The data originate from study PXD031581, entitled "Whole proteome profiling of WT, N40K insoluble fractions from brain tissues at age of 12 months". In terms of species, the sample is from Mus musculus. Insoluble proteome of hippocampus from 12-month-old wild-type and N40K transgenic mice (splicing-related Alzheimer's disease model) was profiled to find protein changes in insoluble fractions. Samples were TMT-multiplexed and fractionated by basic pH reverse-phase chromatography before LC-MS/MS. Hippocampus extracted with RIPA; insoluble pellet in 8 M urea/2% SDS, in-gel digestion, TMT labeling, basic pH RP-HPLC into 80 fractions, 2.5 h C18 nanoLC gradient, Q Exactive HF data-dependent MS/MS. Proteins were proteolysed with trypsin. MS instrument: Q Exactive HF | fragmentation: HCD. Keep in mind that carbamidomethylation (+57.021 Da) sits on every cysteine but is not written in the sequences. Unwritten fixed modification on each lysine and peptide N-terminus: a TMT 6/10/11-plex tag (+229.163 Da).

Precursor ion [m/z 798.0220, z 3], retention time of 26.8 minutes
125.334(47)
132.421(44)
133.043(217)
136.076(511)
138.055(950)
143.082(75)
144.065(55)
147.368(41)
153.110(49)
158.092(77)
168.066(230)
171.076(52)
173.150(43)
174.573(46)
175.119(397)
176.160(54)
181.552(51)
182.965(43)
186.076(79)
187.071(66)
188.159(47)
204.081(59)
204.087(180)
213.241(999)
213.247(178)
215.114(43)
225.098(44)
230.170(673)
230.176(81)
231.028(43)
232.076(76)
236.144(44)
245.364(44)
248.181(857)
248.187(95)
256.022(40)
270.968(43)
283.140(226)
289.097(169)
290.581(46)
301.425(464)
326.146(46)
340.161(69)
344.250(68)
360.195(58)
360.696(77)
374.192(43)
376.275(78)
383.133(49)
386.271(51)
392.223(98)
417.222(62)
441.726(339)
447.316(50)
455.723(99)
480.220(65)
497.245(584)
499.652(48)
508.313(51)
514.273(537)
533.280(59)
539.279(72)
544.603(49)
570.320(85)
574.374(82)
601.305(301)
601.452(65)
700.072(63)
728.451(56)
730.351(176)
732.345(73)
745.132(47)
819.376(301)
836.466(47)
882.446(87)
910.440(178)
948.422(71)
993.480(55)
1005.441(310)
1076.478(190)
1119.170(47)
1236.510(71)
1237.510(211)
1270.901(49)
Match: RSNCYM[+15.9949]VCAGESMSPGQGR
Probability: 0.99
PTMs: oxidation on M6
Molecular formula: C91[13C]4H155N30[15N]O33S4
Theoretical neutral mass: 2391.0391 Da
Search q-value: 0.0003
Measured neutral mass: 2391.044 Da
Residues whose order the peaks leave open: S2-C4, M6-V7, Q17-G18
Explained peaks: 230.170 tag ion, 497.245 y5-NH3, 514.273 y5, 136.076 imm Y, 175.119 y1, 1005.441 y10, 819.376 y8, 601.305 y6, 283.140 int. PGQ, 133.043 imm C(cam), 1076.478 y11, 910.440 b5, 730.351 b4-NH3, 289.097 int. CAG, 455.723 b5++, 882.446 a5, 570.320 b3-NH3, 158.092 y1-NH3, 732.345 y7, 1236.510 y12, 948.422 y9, 340.161 int. PGQG, 417.222 y4, 360.195 y3, 993.480 b6-CH4SO, 386.271 b1, 215.114 y2-NH3, 374.192 b4++